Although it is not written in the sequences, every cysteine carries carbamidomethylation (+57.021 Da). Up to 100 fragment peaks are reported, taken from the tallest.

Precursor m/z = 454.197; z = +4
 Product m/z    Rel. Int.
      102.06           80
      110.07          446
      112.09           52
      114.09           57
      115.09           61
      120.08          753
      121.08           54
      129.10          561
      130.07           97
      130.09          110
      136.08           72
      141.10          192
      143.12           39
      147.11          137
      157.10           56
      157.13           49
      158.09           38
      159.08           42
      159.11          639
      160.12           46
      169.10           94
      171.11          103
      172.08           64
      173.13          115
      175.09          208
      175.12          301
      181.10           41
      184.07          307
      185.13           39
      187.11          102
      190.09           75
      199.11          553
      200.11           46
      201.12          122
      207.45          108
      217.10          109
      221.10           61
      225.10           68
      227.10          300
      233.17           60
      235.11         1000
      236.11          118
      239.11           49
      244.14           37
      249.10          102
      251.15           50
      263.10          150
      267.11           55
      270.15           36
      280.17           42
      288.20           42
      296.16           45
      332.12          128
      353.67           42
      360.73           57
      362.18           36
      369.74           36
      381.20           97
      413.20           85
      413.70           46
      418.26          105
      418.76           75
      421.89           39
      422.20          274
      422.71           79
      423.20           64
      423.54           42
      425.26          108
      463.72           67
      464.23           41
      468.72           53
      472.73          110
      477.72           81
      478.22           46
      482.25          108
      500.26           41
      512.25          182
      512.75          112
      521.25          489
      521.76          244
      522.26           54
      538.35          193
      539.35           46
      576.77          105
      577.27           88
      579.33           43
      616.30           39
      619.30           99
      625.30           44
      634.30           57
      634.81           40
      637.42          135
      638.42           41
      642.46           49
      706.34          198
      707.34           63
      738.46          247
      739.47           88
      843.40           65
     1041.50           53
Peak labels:
| m/z | ion |
|---|---|
| 175.12 | y1 +R |
| 500.26 | y4 +THS |
| 637.42 | y5 +H |
| 521.76 | y8²⁺ +THS[+79.9663] |
| 263.10 | b2 +DF |
| 157.13 | y1-H2O |
| 244.14 | y2-H2O |
| 381.20 | y3-H2O |
| 482.25 | y4-H2O |
| 619.30 | y5-H2O |
| 706.34 | y6-H3PO4 |
| 353.67 | y6-H3PO4²⁺ |
| 843.40 | y7-H3PO4 |
| 422.20 | y7-H3PO4²⁺ |
| 1041.50 | y9-H3PO4 |
| 634.30 | y11-H3PO4²⁺ |
| 332.12 | b3-H2O |
| 235.11 | a2 |
| 472.73 | y8-H3PO4²⁺ or b12³⁺ |
| 110.07 | immonium H |
| 120.08 | immonium F |
| 638.42 | y5 13C |
| 707.34 | y6-H3PO4 13C |
Ranking:
#1 DFSVPEPTHS[+79.9663]HTHSR	strong
Elemental formula: C74H109N24O28P; Calculated monoisotopic mass: 1812.7581 Da; Share of listed intensity explained: 35%; Residues whose order the peaks leave open: D1-F2, S3-P7, T8-S10, T12-S14

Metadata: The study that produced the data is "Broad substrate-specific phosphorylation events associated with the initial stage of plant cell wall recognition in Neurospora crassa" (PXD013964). The sample under study is from Neurospora crassa. Recorded for this sample: strain: FGSC 2489; genotype: wild type; medium: Vogel's salts, pre-grown on 2% sucrose; treatment: D-galacturonic acid + L-rhamnose; dose: 1 mM each; time: 2 minute; extract: IMAC phosphopeptide enrichment. What were the spectra measured on? Q Exactive. Fragment m/z values are accurate only to about 0.5.